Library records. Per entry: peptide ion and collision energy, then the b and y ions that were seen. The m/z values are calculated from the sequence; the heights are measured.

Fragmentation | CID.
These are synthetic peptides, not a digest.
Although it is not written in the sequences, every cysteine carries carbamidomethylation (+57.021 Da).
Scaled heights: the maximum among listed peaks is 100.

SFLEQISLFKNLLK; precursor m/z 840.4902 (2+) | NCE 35
260.197(6) [y2]
348.192(7) [b3]
373.281(3) [y3]
477.234(10) [b4]
481.805(2) [y8^2]
487.324(24) [y4]
538.347(2) [y9^2]
597.332(8) [b10^2]
602.377(13) [y10^2]
605.293(11) [b5]
615.419(18) [y5]
654.353(11) [b11^2]
666.898(24) [y11^2]
710.895(22) [b12^2]
718.377(21) [b6]
723.440(45) [y12^2]
762.487(39) [y6]
767.437(5) [b13^2]
796.974(18) [y13^2]
805.409(18) [b7]
875.571(20) [y7]
918.493(4) [b8]
962.603(100) [y8]
1065.562(10) [b9]
1075.687(40) [y9]
1193.656(2) [b10]
1203.746(23) [y10]
1307.699(6) [b11]
1332.789(14) [y11]
1420.783(15) [b12]
1445.873(2) [y12]
1533.868(18) [b13]

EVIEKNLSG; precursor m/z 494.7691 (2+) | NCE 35
163.071(42) [y2]
229.118(27) [b2]
276.155(6) [y3]
324.172(48) [y6^2]
342.202(12) [b3]
380.714(97) [y7^2]
390.198(12) [y4]
413.737(3) [b7^2]
430.248(6) [y8^2]
457.253(45) [b8^2]
471.245(9) [b4]
518.293(76) [y5]
647.336(100) [y6]
760.420(82) [y7]
826.467(18) [b7]

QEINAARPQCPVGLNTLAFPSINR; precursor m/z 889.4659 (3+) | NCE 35
289.162(1) [y2]
371.193(5) [b3]
459.264(1) [y8^2]
485.235(2) [b4]
489.278(4) [y4]
509.788(3) [y9^2]
556.273(3) [b5]
566.809(2) [y10^2]
584.780(4) [b10^2]
586.331(100) [y5]
623.351(2) [y11^2]
627.310(4) [b6]
633.306(2) [b11^2]
651.862(2) [y12^2]
682.841(22) [b12^2]
701.396(2) [y13^2]
711.351(10) [b13^2]
733.399(84) [y6]
749.922(11) [y14^2]
767.893(24) [b14^2]
783.411(19) [b7]
804.436(96) [y7]
824.915(14) [b15^2]
829.938(10) [y15^2]
875.439(19) [b16^2]
880.464(20) [b8]
917.520(33) [y8]
931.981(51) [b17^2]
942.493(39) [y17^2]
967.499(63) [b18^2]
1008.522(6) [b9]
1018.568(27) [y9]
1020.544(22) [y18^2]
1041.033(65) [b19^2]
1056.063(24) [y19^2]
1089.560(4) [b20^2]
1091.581(11) [y20^2]
1132.611(31) [y10]
1133.076(17) [b21^2]
1148.603(26) [y21^2]
1168.553(8) [b10]
1189.618(6) [b22^2]
1205.145(33) [y22^2]
1245.695(6) [y11]
1246.639(8) [b23^2]
1269.666(2) [y23^2]
1302.716(19) [y12]
1364.674(8) [b12]
1401.785(2) [y13]
1421.695(1) [b13]
1498.838(3) [y14]
1534.779(3) [b14]

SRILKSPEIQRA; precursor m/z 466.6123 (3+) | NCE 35
187.611(1) [y3^2]
244.140(4) [b2]
246.156(6) [y2]
299.705(1) [b5^2]
343.221(17) [b6^2]
357.224(98) [b3]
374.215(20) [y3]
391.748(38) [b7^2]
400.717(19) [y7^2]
456.269(10) [b8^2]
470.309(10) [b4]
487.299(56) [y4]
512.811(3) [b9^2]
576.840(2) [b10^2]
577.848(3) [y10^2]
598.404(100) [b5]
616.341(31) [y5]
654.891(5) [b11^2]
655.899(2) [y11^2]
685.436(19) [b6]
713.394(32) [y6]
782.488(2) [b7]
800.426(7) [y7]

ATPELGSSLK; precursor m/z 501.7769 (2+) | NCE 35
173.092(3) [b2]
415.735(100) [y8^2]
491.282(2) [y5]
830.462(12) [y8]

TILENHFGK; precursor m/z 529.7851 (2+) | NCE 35
204.134(3) [y2]
215.139(20) [b2]
328.223(4) [b3]
351.203(9) [y3]
422.719(69) [y7^2]
457.266(2) [b4]
479.261(7) [y8^2]
488.262(4) [y4]
602.305(14) [y5]
708.367(5) [b6]
731.347(27) [y6]
844.431(100) [y7]
855.436(7) [b7]
912.457(3) [b8]

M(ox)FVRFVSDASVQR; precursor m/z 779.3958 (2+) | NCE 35
303.178(1) [y2]
394.180(2) [b3]
489.278(2) [y4]
535.260(2) [b9^2]
550.281(2) [b4]
560.315(100) [y5]
582.810(1) [y10^2]
628.311(4) [b11^2]
632.344(4) [y11^2]
675.342(4) [y6]
692.340(2) [b12^2]
705.878(1) [y12^2]
762.374(28) [y7]
796.417(2) [b6]
861.442(2) [y8]
998.476(61) [b8]
1008.511(6) [y9]
1069.514(2) [b9]
1156.546(2) [b10]
1255.614(2) [b11]
1383.673(5) [b12]

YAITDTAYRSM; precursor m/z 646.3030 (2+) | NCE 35
235.108(22) [b2]
237.090(16) [y2]
314.150(3) [y5^2]
348.192(15) [b3]
393.191(31) [y3]
422.187(2) [y7^2]
449.239(12) [b4]
472.711(3) [y8^2]
528.261(20) [b9^2]
529.253(28) [y9^2]
556.255(60) [y4]
564.266(32) [b5]
571.777(56) [b10^2]
627.292(84) [y5]
665.314(11) [b6]
728.340(45) [y6]
736.351(27) [b7]
843.367(60) [y7]
899.415(12) [b8]
944.414(100) [y8]
1055.516(52) [b9]
1057.498(45) [y9]
1128.535(4) [y10]
1142.548(7) [b10]

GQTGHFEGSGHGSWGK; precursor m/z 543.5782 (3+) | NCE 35
186.087(7) [b2]
204.134(2) [y2]
287.135(3) [b3]
336.167(6) [y6^2]
364.677(5) [y7^2]
390.214(2) [y3]
407.678(1) [b8^2]
408.193(3) [y8^2]
436.704(19) [y9^2]
451.194(4) [b9^2]
477.246(2) [y4]
479.704(4) [b10^2]
481.215(8) [b5]
501.225(3) [y10^2]
534.267(61) [y5]
574.760(16) [y11^2]
576.745(3) [b12^2]
620.260(4) [b13^2]
628.284(4) [b6]
643.289(20) [y12^2]
671.326(31) [y6]
713.300(21) [b14^2]
722.324(100) [y14^2]
728.347(5) [y7]
741.811(8) [b15^2]
757.326(10) [b7]
814.348(2) [b8]
815.379(2) [y8]
872.401(5) [y9]
901.380(2) [b9]
958.401(3) [b10]
1001.444(2) [y10]
1148.512(3) [y11]

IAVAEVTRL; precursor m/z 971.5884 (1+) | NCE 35
484.277(5) [b5]
488.319(8) [y4]
583.345(3) [b6]
684.393(2) [b7]
688.399(1) [y6]
787.467(2) [y7]
840.494(20) [b8]
858.504(100) [y8]

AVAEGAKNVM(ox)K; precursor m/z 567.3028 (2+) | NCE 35
171.113(6) [b2]
242.150(6) [b3]
294.148(6) [y2]
353.699(2) [y6^2]
371.193(7) [b4]
382.210(7) [y7^2]
393.217(3) [y3]
420.732(3) [b9^2]
428.214(3) [b5]
446.731(10) [y8^2]
482.250(100) [y9^2]
494.250(2) [b10^2]
499.251(9) [b6]
507.260(13) [y4]
531.784(11) [y10^2]
627.346(3) [b7]
635.354(10) [y5]
706.392(8) [y6]
741.389(4) [b8]
763.413(34) [y7]
840.457(11) [b9]
892.456(8) [y8]
963.493(16) [y9]
987.493(10) [b10]

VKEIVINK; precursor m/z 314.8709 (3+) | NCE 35
147.113(2) [y1]
187.624(9) [y3^2]
228.171(1) [b2]
237.158(9) [y4^2]
261.156(10) [y2]
285.186(37) [b5^2]
293.700(7) [y5^2]
341.729(4) [b6^2]
357.213(2) [b3]
374.240(100) [y3]
398.750(2) [b7^2]
422.269(11) [y7^2]
470.297(15) [b4]
473.308(9) [y4]
569.366(6) [b5]

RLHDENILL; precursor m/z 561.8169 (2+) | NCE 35
245.186(9) [y2]
383.186(9) [b6^2]
407.251(2) [b3]
439.728(100) [b7^2]
472.313(1) [y4]
483.766(2) [y8^2]
496.270(92) [b8^2]
522.278(3) [b4]
651.321(2) [b5]
765.364(3) [b6]
878.448(28) [b7]
991.532(2) [b8]

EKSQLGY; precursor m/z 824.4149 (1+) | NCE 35
239.103(3) [y2]
258.145(15) [b2]
345.177(3) [b3]
352.187(26) [y3]
473.235(26) [b4]
480.245(15) [y4]
567.277(34) [y5]
586.320(84) [b5]
643.341(100) [b6]
695.372(19) [y6]